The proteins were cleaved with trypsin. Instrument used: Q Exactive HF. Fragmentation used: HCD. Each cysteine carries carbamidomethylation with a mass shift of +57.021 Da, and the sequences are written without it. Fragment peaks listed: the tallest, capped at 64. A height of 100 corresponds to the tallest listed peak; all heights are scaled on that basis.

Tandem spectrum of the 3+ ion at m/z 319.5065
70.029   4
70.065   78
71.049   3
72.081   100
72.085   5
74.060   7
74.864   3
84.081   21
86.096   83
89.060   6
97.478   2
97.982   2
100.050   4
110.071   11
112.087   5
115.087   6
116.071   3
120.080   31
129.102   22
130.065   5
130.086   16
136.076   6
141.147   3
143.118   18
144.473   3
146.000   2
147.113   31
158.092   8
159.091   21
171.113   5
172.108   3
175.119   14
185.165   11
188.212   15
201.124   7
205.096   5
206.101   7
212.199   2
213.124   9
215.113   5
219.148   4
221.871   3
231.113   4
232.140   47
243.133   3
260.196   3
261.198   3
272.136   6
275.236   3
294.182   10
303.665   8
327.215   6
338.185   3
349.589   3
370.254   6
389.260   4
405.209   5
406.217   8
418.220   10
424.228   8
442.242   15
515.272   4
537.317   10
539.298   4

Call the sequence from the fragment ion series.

The precursor at m/z 319.5065 with charge 3+ has a neutral mass of 955.498 Da.

y series | from C-terminus | start H2O + H+ (19.018):
y1 175.119: +156.101 = R
y2 232.140: +57.021 = G
y3 418.220: +186.080 = W
y4 515.272: +97.052 = P
MH+ - last y ion: 441.23 = an unread stretch

b ladder, read from the N-terminal end, beginning with a proton (1.007):
b2 171.113: +170.106 = a gap that fits A + V, or G + L/I (order open)
b3 327.215: +156.102 = R
b4 442.242: +115.027 = D
b5 539.298: +97.056 = P
Last b ion to MH+ minus water: 399.20 = an unread stretch

What the steps support is <gap 170.106>RDPWGR; they leave the rest open.

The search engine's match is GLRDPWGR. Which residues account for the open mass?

170.106 = GL (calculated 170.106)
The peptide's calculated mass is 955.499 Da.

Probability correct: 99%
Explained peaks: 175.12 = y1, 232.14 = y2, 418.22 = y3, 515.27 = y4, 171.11 = b2, 327.22 = b3, 442.24 = b4, 539.30 = b5, 158.09 = y1-NH3, 215.11 = y2-NH3, 424.23 = b4-H2O, 143.12 = a2, 272.14 = RD internal, 70.07 = Imm-P, 86.10 = Imm-L/I, 112.09 = Imm-R-NH3, 159.09 = Imm-W